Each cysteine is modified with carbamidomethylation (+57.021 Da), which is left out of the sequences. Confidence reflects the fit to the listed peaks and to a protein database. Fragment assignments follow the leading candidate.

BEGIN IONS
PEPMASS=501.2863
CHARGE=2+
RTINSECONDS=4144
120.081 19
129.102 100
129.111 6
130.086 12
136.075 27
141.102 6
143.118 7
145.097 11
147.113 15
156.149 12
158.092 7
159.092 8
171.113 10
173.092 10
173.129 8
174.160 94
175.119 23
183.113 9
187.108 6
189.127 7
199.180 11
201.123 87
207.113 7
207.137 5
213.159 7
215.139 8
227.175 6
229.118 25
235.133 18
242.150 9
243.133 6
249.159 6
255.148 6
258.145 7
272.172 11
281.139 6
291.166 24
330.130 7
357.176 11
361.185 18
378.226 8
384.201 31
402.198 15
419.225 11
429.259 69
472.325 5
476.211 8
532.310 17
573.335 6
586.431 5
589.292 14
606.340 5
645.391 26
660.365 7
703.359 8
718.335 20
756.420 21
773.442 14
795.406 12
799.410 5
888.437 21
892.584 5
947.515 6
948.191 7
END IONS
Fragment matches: 147.113 (y1 +K), 291.166 (y3 +GS), 419.225 (y4 +Q), 532.310 (y5 +L), 645.391 (y6 +L), 229.118 (b2 +DL), 357.176 (b3 +Q), 129.102 (y1-H2O), 130.086 (y1-NH3), 402.198 (y4-NH3), 258.145 (y5-NH3^2+), 756.420 (y7-NH3), 378.226 (y7-H2O^2+), 201.123 (a2)
Likeliest peptide: DLQLLQGSK (almost certain)
PTMs: none; Monoisotopic mass: 1000.5553 Da; Precursor mass error: +2.7 ppm; Matched intensity: 37%; Cleavages seen: 6 of 8; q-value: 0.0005; Protein match: Fanconi anemia group I protein (FANCI, Q9NVI1); Position in protein: 340-348; Taxon: Homo sapiens; Observed mass: 1000.558 Da

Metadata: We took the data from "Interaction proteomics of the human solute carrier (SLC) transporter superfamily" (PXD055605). Source species: Homo sapiens. The sample: strain: HEK 293 Jump In T-REx; material: cells; genotype: overexpression of strep-HA-tagged SLC15A3; treatment: doxycycline induction; dose: 1 µg/mL doxycycline; time: 24 h induction; medium: high-glucose DMEM with 10% FBS; extract: StrepTactin affinity purification. The protease used was trypsin. Fragmentation by HCD; spectra measured on Q Exactive.